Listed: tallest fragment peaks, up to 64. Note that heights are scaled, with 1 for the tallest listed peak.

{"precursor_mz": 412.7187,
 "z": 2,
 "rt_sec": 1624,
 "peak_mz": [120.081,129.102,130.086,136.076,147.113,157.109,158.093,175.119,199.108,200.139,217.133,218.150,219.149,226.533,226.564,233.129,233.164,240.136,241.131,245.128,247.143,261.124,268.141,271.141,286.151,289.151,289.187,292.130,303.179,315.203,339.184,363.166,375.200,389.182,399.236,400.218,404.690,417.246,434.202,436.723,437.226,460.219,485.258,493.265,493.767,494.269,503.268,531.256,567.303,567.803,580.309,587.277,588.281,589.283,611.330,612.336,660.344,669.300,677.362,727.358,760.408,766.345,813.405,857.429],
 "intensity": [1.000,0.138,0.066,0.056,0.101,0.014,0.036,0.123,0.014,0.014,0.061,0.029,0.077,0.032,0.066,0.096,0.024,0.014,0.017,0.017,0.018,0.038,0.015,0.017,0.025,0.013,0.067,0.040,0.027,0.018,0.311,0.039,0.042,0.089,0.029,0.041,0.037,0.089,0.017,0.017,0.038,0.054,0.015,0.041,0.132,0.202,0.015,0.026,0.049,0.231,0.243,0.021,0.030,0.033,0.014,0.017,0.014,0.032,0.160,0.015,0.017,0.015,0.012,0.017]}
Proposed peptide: FPYQAAK - 0.99
Modified residues: none; Calculated monoisotopic mass: 823.4228 Da; Explained intensity: 64%; Bonds covered: 6 of 6; Precursor neutral mass: 823.423 Da
Fragment assignments:
147.11 y1
218.15 y2
289.19 y3
417.25 y4
580.31 y5
677.36 y6
339.18 y6²⁺
245.13 b2
129.10 y1-H2O
130.09 y1-NH3
200.14 y2-H2O
399.24 y4-H2O
400.22 y4-NH3
217.13 a2
233.13 int PY-CO
261.12 int PY
271.14 int QAA
292.13 int YQ
363.17 int YQA
389.18 int PYQ
434.20 int YQAA
460.22 int PYQA
531.26 int PYQAA
120.08 F immonium
136.08 Y immonium

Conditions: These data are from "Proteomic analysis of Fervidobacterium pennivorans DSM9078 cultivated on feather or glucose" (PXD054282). Species: Fervidobacterium pennivorans DSM 9078. Recorded for this sample: strain: DSM 9078; genome: CP003260. The digest was prepared with trypsin. Spectrometer: Orbitrap Exploris 480.